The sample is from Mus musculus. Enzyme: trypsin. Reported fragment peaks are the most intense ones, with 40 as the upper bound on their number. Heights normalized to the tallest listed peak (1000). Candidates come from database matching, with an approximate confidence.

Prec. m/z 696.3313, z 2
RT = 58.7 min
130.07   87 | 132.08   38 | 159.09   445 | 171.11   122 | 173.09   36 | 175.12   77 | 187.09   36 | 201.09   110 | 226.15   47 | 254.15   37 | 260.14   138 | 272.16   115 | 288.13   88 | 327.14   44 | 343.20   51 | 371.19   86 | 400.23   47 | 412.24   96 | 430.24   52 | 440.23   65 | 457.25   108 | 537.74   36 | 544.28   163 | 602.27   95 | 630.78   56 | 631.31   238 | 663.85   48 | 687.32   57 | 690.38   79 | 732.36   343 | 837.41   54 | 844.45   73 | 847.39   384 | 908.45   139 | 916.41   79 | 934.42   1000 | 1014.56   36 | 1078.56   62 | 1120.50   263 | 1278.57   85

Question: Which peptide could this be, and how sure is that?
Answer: {"LGTWSDTSSGGPAR": "99%"}

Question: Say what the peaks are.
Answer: 175.12 [y1 +R] | 343.20 [y3 +PA] | 400.23 [y4 +G] | 457.25 [y5 +G] | 544.28 [y6 +S] | 631.31 [y7 +S] | 732.36 [y8 +T] | 847.39 [y9 +D] | 934.42 [y10 +S] | 1120.50 [y11 +W] | 1278.57 [y13 +GT] | 171.11 [b2 +LG] | 272.16 [b3 +T] | 916.41 [y10-H2O] | 602.27 [y12-H2O++] | 630.78 [y13-H2O++] | 254.15 [b3-H2O] | 440.23 [b4-H2O] | 687.32 [precursor-H2O++] | 260.14 [internal TW-CO] | 288.13 [internal TW] | 159.09 [imm(W)]

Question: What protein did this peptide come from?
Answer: Protein transport protein Sec61 subunit alpha isoform 1 (Sec61a1, P61620), residues 321 to 334.

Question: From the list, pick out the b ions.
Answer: b2 and b3.